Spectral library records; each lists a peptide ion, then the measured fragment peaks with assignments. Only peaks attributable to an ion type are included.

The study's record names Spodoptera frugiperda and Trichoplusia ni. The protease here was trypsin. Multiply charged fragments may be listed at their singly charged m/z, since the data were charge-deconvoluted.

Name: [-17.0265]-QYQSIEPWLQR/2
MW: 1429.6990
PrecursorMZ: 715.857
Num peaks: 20
136.076 15 imm Y
158.093 2 y(1)-NH3
175.120 13 y(1)
247.108 16 a(2)
275.104 8 b(2)
303.178 6 y(2)
350.200 4 y(5)++
375.167 4 a(3)
403.162 28 b(3)
416.265 6 y(3)
462.201 3 a(4)
472.182 50 b(4)-H2O
490.196 17 b(4)
585.270 7 b(5)-H2O
682.373 3 y(5)-NH3
699.395 100 y(5)
810.419 8 y(6)-H2O
828.437 71 y(6)
941.524 17 y(7)
1028.556 35 y(8)
Match confidence: firm, 99%

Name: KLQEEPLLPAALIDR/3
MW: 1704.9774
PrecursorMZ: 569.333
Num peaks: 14
141.103 3 internal-PA-CO
169.097 7 internal-PA
175.119 7 y(1)
240.135 3 internal-PAA
363.196 2 b(6)++
403.233 7 y(3)
516.317 3 y(4)
587.353 20 y(5)
628.330 12 b(5)
658.384 19 y(6)
725.391 2 b(6)
755.442 100 y(7)
838.468 32 b(7)
951.555 26 b(8)
Match confidence: firm, 99%

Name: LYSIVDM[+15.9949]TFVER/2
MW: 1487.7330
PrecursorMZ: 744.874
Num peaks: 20
120.081 7 imm F
136.076 64 imm Y
173.129 30 internal-SI-CO
175.119 9 y(1)
201.122 11 internal-SI
249.160 80 a(2)
277.156 26 b(2)
304.164 7 y(2)
346.176 39 b(3)-H2O
364.187 47 b(3)
734.384 13 y(6)-CH4SO
798.371 11 y(6)
849.413 68 y(7)-CH4SO
913.412 71 y(7)
948.477 93 y(8)-CH4SO
1012.474 100 y(8)
1061.558 11 y(9)-CH4SO
1125.567 10 y(9)
1148.600 86 y(10)-CH4SO
1212.593 81 y(10)
Match confidence: firm, 99%

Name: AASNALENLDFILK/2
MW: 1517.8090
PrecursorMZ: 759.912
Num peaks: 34
120.080 4 imm F
129.102 8 y(1)-H2O
130.086 3 y(1)-NH3
143.082 18 b(2)
147.113 13 y(1)
158.092 3 internal-NA-CO
159.077 2 internal-AS
186.087 4 internal-NA
202.082 21 internal-SN
212.103 4 b(3)-H2O
228.134 3 internal-NL
230.114 4 b(3)
242.185 2 y(2)-H2O
255.109 8 internal-ASN-H2O
260.196 21 y(2)
273.120 29 internal-ASN
326.146 8 b(4)-H2O
327.130 11 b(4)-NH3
343.163 7 internal-NLD
344.157 17 b(4)
373.283 12 y(3)
376.186 8 internal-LDF
397.185 4 b(5)-H2O
398.165 13 b(5)-NH3
415.194 21 b(5)
511.254 3 b(6)-NH3
520.349 18 y(4)
635.377 17 y(5)
748.459 11 y(6)
862.505 41 y(7)
973.537 16 y(8)-H2O
991.546 100 y(8)
1104.633 93 y(9)
1175.668 39 y(10)
Match confidence: firm, 99%